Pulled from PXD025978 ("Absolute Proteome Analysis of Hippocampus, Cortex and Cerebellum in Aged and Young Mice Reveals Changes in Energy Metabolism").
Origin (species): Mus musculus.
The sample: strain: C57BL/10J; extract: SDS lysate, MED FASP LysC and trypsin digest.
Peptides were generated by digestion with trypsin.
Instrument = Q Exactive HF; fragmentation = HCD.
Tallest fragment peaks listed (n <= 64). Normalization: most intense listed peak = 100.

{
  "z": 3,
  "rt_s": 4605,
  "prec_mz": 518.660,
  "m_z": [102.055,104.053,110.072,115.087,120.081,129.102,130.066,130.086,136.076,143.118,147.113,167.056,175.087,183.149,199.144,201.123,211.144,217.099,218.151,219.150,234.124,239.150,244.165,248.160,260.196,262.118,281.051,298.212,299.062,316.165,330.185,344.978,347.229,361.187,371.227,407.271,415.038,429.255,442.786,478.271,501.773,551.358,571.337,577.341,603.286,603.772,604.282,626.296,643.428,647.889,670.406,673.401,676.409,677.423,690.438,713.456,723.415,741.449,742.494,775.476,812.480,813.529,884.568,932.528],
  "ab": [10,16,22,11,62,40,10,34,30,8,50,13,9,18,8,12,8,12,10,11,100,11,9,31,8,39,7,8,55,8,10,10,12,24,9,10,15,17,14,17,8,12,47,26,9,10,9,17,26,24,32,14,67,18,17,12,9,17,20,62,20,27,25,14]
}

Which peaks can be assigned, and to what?
147.113 [y1 +K] | 260.196 [y2 +I] | 643.428 [y5 +LRN] | 742.494 [y6 +V] | 813.529 [y7 +A] | 407.271 [y7 2+] | 884.568 [y8 +A] | 442.786 [y8 2+] | 571.337 [b5] | 670.406 [b6 +V] | 741.449 [b7 +A] | 371.227 [b7 2+] | 812.480 [b8 +A] | 647.889 [b12 2+] | 129.102 [y1-H2O] | 130.086 [y1-NH3] | 239.150 [b2-NH3] | 120.081 [b2-NH3 2+] | 316.165 [int PFA]

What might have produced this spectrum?
VRPFAVAAVLRNIK [0.99]

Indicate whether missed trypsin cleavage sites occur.
Cleavage was missed after R11, for a total of 1.

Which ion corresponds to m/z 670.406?
Assignment for m/z 670.406: b6, i.e. the first 6 residues (VRPFAV), charge 1+.

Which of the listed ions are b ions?
b5, b6, b7, b8 and b12.

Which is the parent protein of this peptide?
Phenylalanine--tRNA ligase beta subunit (Farsb, Q9WUA2), residues 117 to 130.